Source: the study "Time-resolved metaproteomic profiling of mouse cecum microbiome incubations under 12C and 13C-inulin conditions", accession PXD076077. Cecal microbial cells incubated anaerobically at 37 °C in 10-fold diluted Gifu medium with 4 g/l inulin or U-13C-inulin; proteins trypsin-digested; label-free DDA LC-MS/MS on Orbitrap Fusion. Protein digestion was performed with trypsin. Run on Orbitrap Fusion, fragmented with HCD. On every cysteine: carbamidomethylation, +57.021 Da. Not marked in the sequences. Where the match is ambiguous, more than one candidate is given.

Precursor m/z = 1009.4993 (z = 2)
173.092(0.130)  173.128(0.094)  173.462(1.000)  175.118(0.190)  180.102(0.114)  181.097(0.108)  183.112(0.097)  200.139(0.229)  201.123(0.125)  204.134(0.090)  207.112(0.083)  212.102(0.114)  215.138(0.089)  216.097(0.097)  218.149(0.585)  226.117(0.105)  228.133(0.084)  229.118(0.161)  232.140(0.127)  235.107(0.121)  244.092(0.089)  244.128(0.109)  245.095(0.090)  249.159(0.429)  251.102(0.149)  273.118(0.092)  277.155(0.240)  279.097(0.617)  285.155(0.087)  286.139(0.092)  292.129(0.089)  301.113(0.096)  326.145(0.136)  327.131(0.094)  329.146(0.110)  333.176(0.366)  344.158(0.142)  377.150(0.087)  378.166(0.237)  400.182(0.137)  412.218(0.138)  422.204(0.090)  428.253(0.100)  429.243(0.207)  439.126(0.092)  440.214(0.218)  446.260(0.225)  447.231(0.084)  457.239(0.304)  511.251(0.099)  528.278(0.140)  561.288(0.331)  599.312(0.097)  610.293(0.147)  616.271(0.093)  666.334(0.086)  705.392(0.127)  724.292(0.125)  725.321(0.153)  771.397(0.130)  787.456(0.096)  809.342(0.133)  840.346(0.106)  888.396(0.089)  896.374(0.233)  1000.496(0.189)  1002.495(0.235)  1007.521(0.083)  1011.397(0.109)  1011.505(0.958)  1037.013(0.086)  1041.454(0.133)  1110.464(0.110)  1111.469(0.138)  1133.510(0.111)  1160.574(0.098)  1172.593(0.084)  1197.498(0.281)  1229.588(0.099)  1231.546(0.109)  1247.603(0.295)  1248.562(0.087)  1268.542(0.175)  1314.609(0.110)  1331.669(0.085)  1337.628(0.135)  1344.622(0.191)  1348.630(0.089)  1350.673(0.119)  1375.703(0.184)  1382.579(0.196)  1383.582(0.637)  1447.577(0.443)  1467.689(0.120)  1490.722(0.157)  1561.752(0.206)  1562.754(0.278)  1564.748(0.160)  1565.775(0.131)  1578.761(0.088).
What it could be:
  AGTNIADKSEEDLIDLDAK (very strong)
Modified residues: none
Elemental formula: C84H140N22O35
Intensity explained: 32%
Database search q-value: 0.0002
Measured neutral mass: 2016.984 Da
Ions assigned:
y2	218.149
y3	333.176
y4	446.260
y5	561.288
y7	787.456
y10	1160.574
y11	1247.603
y12	1375.703
y13	1490.722
y14	1561.752
b4	344.158
b5	457.239
b6	528.278
b8	771.397
b12	1231.546
b12^2+	616.271
b13	1344.622
y2-18	200.139
y2-17	201.123
y4-18	428.253
y11-18	1229.588
b3-18	212.102
b4-18	326.145
b4-17	327.131
b5-17	440.214
b6-17	511.251
a5	429.243
precursor-18^2+	1000.496
GTN internal	273.118
y14 13C	1562.754